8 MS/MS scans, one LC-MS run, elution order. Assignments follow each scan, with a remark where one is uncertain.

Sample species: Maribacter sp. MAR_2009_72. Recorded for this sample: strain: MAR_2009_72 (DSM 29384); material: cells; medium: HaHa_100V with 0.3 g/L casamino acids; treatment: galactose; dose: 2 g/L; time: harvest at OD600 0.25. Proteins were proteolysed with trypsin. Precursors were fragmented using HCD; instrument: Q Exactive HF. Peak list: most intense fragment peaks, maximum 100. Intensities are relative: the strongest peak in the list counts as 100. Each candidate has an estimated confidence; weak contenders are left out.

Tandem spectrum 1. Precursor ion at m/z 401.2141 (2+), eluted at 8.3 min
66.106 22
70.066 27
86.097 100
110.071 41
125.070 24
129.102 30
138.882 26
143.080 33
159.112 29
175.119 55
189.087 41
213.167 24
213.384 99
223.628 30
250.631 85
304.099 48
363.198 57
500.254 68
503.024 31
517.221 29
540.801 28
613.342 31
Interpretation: STLHTSR
Confidence in the match: 75%
Lower-ranked matches: n/a
Ion assignments: 86.097 -> immonium L/I; 110.071 -> immonium H; 175.119 -> y1; 189.087 -> b2; 250.631 -> y4(2+); 363.198 -> y3; 500.254 -> y4; 613.342 -> y5

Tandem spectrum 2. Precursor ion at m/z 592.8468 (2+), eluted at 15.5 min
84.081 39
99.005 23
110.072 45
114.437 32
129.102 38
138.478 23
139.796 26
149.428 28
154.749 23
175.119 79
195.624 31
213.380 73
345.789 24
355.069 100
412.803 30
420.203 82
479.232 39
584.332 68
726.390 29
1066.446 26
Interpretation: none found

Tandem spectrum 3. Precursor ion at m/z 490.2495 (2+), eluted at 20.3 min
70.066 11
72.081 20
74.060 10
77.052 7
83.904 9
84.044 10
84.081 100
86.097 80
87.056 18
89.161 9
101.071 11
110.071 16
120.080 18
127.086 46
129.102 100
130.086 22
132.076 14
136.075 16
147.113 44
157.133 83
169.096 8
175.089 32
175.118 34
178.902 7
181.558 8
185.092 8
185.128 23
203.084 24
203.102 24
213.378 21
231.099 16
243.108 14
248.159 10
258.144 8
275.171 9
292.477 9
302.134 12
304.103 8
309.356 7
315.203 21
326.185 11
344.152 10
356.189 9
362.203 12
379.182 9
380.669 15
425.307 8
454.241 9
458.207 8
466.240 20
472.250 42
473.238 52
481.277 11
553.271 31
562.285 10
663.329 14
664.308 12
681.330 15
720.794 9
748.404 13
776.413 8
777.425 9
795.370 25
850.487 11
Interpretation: AINQSGSFR
Confidence in the match: 85%
Lower-ranked matches: n/a
Ion assignments: 84.044 -> immonium Q-NH3; 86.097 -> immonium L/I; 87.056 -> immonium N; 101.071 -> immonium Q; 120.080 -> immonium F; 157.133 -> a2; 175.118 -> y1; 185.128 -> b2; 356.189 -> internal INQ; 466.240 -> y4; 553.271 -> y5; 664.308 -> y6-NH3; 681.330 -> y6; 795.370 -> y7

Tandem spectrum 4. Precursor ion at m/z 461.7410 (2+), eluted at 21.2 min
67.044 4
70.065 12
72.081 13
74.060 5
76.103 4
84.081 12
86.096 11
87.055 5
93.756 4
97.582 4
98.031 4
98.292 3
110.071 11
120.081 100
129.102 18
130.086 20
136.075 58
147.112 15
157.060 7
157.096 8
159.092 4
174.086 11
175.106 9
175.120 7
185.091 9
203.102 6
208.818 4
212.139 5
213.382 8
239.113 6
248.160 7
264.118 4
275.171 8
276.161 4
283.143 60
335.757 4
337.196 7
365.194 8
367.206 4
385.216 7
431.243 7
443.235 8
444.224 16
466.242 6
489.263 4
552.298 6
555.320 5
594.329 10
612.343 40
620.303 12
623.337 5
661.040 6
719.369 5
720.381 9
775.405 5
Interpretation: FYGGIHTK
Confidence in the match: 95%
Lower-ranked matches: n/a
Ion assignments: 74.060 -> immonium T; 84.081 -> immonium K-NH3; 86.096 -> immonium L/I; 110.071 -> immonium H; 120.081 -> immonium F; 129.102 -> y1-H2O; 130.086 -> y1-NH3; 136.075 -> immonium Y; 147.112 -> y1; 239.113 -> internal HT; 248.160 -> y2; 283.143 -> a2; 365.194 -> internal GGIH; 367.206 -> y3-H2O; 385.216 -> y3; 555.320 -> y5; 594.329 -> y6-H2O; 612.343 -> y6; 775.405 -> y7

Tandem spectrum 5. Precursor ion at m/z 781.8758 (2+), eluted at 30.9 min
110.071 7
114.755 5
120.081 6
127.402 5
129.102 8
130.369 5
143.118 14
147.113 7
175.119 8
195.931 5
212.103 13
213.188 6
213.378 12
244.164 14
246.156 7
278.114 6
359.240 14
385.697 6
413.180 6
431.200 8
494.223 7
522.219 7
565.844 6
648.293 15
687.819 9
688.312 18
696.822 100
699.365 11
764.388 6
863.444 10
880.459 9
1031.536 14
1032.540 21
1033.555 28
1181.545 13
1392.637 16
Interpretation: AVPNGDEYDKDIAR
Confidence in the match: 98%
Lower-ranked matches: n/a
Ion assignments: 143.118 -> a2; 175.119 -> y1; 212.103 -> internal PN; 246.156 -> y2; 359.240 -> y3; 522.219 -> internal YDKD; 648.293 -> y11(2+); 687.819 -> y12-H2O(2+); 688.312 -> y12-NH3(2+); 696.822 -> y12(2+); 880.459 -> y7; 1181.545 -> y10; 1392.637 -> y12

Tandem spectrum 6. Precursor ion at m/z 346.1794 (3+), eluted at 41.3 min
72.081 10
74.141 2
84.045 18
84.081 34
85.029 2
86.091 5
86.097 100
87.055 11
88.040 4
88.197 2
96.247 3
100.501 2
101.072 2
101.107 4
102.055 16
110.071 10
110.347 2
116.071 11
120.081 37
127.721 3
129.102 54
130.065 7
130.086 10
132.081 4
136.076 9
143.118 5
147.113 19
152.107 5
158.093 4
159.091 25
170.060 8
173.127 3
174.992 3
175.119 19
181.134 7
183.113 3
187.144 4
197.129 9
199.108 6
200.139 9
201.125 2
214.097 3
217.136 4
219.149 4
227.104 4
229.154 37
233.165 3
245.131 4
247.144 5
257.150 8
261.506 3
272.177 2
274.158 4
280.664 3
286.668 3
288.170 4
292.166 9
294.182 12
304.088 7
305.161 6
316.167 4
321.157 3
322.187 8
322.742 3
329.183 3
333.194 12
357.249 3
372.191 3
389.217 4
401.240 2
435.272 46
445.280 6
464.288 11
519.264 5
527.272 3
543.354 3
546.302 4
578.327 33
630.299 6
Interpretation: KYPEWWK
Confidence in the match: 70%
Lower-ranked matches: n/a
Ion assignments: 84.045 -> immonium E-H2O; 84.081 -> immonium K-NH3; 101.107 -> a1; 102.055 -> immonium E; 129.102 -> y1-H2O; 130.086 -> y1-NH3; 136.076 -> immonium Y; 147.113 -> y1; 159.091 -> immonium W; 274.158 -> b2-H2O; 292.166 -> b2; 316.167 -> y2-NH3; 333.194 -> y2; 372.191 -> b3-NH3; 389.217 -> b3; 519.264 -> y3; 630.299 -> y4-H2O

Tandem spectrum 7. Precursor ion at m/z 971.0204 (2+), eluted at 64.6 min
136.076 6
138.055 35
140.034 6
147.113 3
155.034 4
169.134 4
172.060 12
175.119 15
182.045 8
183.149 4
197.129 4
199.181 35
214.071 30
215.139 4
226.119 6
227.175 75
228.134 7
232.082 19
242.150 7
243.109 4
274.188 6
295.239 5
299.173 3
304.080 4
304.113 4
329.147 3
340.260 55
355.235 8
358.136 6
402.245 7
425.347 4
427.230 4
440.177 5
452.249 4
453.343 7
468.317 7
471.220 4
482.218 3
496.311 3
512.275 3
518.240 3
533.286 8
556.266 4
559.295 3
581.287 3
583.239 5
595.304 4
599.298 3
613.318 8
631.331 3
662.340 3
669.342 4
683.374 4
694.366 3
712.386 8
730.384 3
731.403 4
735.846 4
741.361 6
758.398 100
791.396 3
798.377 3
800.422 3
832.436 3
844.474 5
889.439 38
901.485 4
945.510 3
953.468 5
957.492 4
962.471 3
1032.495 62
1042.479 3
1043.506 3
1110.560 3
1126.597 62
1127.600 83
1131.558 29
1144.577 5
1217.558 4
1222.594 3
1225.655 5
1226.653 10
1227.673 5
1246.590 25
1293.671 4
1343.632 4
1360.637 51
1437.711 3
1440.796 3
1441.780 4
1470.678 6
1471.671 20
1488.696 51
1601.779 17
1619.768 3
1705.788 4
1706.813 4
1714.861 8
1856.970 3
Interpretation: none found

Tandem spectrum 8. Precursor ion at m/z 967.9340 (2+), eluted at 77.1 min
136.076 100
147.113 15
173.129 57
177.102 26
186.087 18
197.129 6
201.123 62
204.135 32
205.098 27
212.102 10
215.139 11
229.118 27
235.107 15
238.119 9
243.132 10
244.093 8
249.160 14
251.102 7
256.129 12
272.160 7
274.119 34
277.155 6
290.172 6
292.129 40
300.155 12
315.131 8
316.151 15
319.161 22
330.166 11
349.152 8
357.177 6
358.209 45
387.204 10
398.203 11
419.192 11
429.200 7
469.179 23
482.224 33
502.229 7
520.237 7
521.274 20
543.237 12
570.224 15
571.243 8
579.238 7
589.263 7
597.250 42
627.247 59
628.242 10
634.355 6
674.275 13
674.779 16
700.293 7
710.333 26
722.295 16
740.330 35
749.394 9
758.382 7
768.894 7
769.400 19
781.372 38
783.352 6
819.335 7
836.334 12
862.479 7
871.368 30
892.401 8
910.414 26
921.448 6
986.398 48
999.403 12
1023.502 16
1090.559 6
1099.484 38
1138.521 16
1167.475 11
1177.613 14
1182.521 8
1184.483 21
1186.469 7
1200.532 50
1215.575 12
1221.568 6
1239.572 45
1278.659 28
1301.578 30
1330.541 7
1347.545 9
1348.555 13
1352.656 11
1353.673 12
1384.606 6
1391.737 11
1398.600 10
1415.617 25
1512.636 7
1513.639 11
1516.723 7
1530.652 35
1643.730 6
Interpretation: not identified